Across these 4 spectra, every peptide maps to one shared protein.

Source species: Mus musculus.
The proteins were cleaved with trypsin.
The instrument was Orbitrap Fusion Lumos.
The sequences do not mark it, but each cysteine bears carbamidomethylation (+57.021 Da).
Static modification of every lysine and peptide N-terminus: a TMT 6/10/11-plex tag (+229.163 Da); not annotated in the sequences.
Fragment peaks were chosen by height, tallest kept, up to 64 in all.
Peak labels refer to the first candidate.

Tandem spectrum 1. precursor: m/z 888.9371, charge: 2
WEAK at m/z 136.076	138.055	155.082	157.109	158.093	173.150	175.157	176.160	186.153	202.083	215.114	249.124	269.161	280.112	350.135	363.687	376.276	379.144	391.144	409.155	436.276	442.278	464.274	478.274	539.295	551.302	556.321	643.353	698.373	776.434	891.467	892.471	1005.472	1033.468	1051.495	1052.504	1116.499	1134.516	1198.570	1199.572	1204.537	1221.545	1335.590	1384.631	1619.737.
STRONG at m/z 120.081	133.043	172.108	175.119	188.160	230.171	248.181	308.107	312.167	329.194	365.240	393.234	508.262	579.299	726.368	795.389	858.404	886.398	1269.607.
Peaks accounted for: y1+ at 175.119, y3+ at 329.194, y4+ at 442.278, y5+ at 556.321, y6+ at 643.353, y8+ at 891.467, y9+ at 1051.495, y10+ at 1198.570, y11+ at 1269.607, y12+ at 1384.631, b1+ at 393.234, b2+ at 508.262, b3+ at 579.299, b4+ at 726.368, b5+ at 886.398, b6+ at 1033.468, b7+ at 1134.516, b8+ at 1221.545, b9+ at 1335.590, y1-H2O+ at 157.109, y1-NH3+ at 158.093, y2-NH3+ at 215.114, y3-NH3+ at 312.167, y5-NH3+ at 539.295, b7-H2O+ at 1116.499, a1+ at 365.240, a3+ at 551.302, a4+ at 698.373, a5+ at 858.404, a6+ at 1005.472, int(PG) at 155.082, int(SN) at 202.083, int(FT) at 249.124, int(FC-CO) at 280.112, int(FC) at 308.107, int(AFC) at 379.144, int(CFT-H2O) at 391.144, int(CFT) at 409.155, immonium F at 120.081, immonium C(cam) at 133.043, immonium Y at 136.076, cleaved tag at 230.171, y10+ 13C at 1199.572
Proposed peptide: YDAFCFTSNLPGR
Assignment confidence: almost certain

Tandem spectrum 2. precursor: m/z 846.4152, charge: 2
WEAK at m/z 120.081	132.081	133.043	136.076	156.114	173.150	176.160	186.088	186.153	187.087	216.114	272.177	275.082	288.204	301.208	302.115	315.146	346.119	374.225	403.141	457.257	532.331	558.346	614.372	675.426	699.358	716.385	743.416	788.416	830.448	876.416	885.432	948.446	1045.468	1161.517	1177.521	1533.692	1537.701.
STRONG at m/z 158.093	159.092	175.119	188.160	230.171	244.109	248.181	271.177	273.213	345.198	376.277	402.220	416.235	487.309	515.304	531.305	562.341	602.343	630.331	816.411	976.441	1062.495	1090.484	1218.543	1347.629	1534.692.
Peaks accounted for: y1+ at 175.119, y2+ at 288.204, y4+ at 531.305, y5+ at 602.343, y6+ at 716.385, y7+ at 876.416, y8+ at 1062.495, y9+ at 1177.521, y11+ at 1347.629, b1+ at 345.198, b2+ at 402.220, b3+ at 515.304, b4+ at 630.331, b5+ at 816.411, b6+ at 976.441, b7+ at 1090.484, b8+ at 1161.517, b9+ at 1218.543, y1-NH3+ at 158.093, y2-NH3+ at 271.177, y3-NH3+ at 457.257, y6-NH3+ at 699.358, y8-NH3+ at 1045.468, a2+ at 374.225, a3+ at 487.309, a5+ at 788.416, a6+ at 948.446, int(NA) at 186.088, int(GW-CO) at 216.114, int(GW) at 244.109, int(CN) at 275.082, int(DW) at 302.115, int(AGW) at 315.146, int(CNA) at 346.119, int(CNAG) at 403.141, immonium C(cam) at 133.043, immonium W at 159.092, cleaved tag at 230.171
Proposed peptide: DGLDWCNAGWLR
Assignment confidence: almost certain
Probable second peptide in the scan: ADVVESWIGEK, charge 2, m/z 845.98; its peaks: y1+ at 376.277, b2+ at 416.235, y3+ at 562.341, b4+ at 614.372, y4+ at 675.426, b5+ at 743.416, b6+ at 830.448

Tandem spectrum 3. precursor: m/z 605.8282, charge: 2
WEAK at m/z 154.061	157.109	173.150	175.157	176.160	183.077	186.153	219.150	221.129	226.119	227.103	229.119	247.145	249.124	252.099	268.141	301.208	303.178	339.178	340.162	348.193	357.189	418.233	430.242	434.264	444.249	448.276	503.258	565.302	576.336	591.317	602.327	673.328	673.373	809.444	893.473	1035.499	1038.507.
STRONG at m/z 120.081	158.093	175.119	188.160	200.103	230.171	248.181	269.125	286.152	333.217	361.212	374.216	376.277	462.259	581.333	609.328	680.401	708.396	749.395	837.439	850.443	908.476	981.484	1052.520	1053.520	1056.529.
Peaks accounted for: y1+ at 175.119, y2+ at 303.178, y3+ at 374.216, y4+ at 503.258, y5+ at 602.327, y6+ at 749.395, y7+ at 850.443, b1+ at 361.212, b2+ at 462.259, b3+ at 609.328, b4+ at 708.396, b5+ at 837.439, b6+ at 908.476, y1-H2O+ at 157.109, y1-NH3+ at 158.093, y2-NH3+ at 286.152, y3-NH3+ at 357.189, b2-H2O+ at 444.249, b3-H2O+ at 591.317, a1+ at 333.217, a2+ at 434.264, a3+ at 581.333, a4+ at 680.401, a5+ at 809.444, int(AQ) at 200.103, int(FV-CO) at 219.150, int(TF-CO) at 221.129, int(VE) at 229.119, int(FV) at 247.145, int(TF) at 249.124, int(TFV) at 348.193, immonium F at 120.081, cleaved tag at 230.171
Proposed peptide: MTFVEAQR
Assignment confidence: almost certain

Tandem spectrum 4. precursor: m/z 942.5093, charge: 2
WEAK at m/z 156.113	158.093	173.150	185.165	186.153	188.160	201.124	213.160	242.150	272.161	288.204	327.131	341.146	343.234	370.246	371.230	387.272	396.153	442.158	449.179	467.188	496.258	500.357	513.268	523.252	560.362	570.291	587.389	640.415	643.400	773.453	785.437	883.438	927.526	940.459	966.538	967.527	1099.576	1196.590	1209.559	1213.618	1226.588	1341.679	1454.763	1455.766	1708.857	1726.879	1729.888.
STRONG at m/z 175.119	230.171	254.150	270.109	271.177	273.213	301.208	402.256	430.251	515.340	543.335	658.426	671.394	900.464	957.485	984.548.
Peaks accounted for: y1+ at 175.119, y2+ at 288.204, y3+ at 387.272, y4+ at 500.357, y5+ at 587.389, y6+ at 658.426, y7+ at 773.453, y9+ at 927.526, y10+ at 984.548, y11+ at 1099.576, y12+ at 1213.618, y13+ at 1341.679, y14+ at 1454.763, b1+ at 301.208, b2+ at 430.251, b3+ at 543.335, b4+ at 671.394, b5+ at 785.437, b6+ at 900.464, b7+ at 957.485, b10+ at 1226.588, y1-NH3+ at 158.093, y2-NH3+ at 271.177, y3-NH3+ at 370.246, y6-H2O+ at 640.415, y10-H2O+ at 966.538, y10-NH3+ at 967.527, y12-NH3+ at 1196.590, b6-NH3+ at 883.438, b7-NH3+ at 940.459, b10-NH3+ at 1209.559, a1+ at 273.213, a2+ at 402.256, a3+ at 515.340, a4+ at 643.400, int(LV-CO) at 185.165, int(SL) at 201.124, int(LV) at 213.160, int(LQ) at 242.150, int(ASL-H2O) at 254.150, int(DGP) at 270.109, int(ASL) at 272.161, int(DGPG) at 327.131, int(PGDA) at 341.146, int(ASLV) at 371.230, cleaved tag at 230.171, y14+ 13C at 1455.766
Proposed peptide: AELQNDGPGDASLVLR
Assignment confidence: almost certain

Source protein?
Hyaluronan and proteoglycan link protein 4 (Hapln4, Q80WM4).

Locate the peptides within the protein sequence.
AELQNDGPGDASLVLR (117-132), MTFVEAQR (177-184), DGLDWCNAGWLR (205-216), YDAFCFTSNLPGR (260-272).

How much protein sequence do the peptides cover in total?
They account for 49 of the protein's 400 residues (12%).